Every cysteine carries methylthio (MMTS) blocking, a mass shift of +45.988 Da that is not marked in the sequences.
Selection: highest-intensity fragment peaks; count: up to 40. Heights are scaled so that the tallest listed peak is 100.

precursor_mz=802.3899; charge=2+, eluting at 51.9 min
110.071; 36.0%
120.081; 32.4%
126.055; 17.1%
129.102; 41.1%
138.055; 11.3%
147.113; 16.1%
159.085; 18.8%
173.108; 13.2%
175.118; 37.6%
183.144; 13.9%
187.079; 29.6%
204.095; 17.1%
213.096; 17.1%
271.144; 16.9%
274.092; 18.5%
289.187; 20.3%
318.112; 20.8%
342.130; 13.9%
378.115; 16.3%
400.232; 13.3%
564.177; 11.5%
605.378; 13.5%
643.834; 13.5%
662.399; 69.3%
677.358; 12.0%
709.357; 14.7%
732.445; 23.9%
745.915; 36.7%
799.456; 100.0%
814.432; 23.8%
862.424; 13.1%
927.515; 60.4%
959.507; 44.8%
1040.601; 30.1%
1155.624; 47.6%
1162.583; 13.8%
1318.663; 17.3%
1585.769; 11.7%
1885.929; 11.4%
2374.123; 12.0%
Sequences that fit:
* GEMMDLQHGGLFLR, almost certain, 99%
Modified residues: none
Molecular formula: C69H110N20O20S2
Precursor error: +0.4 ppm
Share of listed intensity explained: 52%
Backbone bonds with an ion: 9 of 13
Observed mass: 1602.765 Da
Residues whose order the peaks leave open: G1-E2, G10-L13
Assignments: y_1 (175.118) | y_5 (605.378) | y_6 (662.399) | y_7 (799.456) | y_7 2+ (400.232) | y_8 (927.515) | y_9 (1040.601) | y_10 (1155.624) | y_11 2+ (643.834) | y_12 2+ (709.357) | b_3 (318.112) | b_5 (564.177) | int MMD (378.115) | Imm-H (110.071) | Imm-F (120.081)

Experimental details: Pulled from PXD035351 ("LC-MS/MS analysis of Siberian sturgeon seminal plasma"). Sample species: Acipenser baerii. Sample details: material: seminal plasma; treatment: LH-RH injection. The proteins had been digested by trypsin. The instrument was Orbitrap Exploris 480.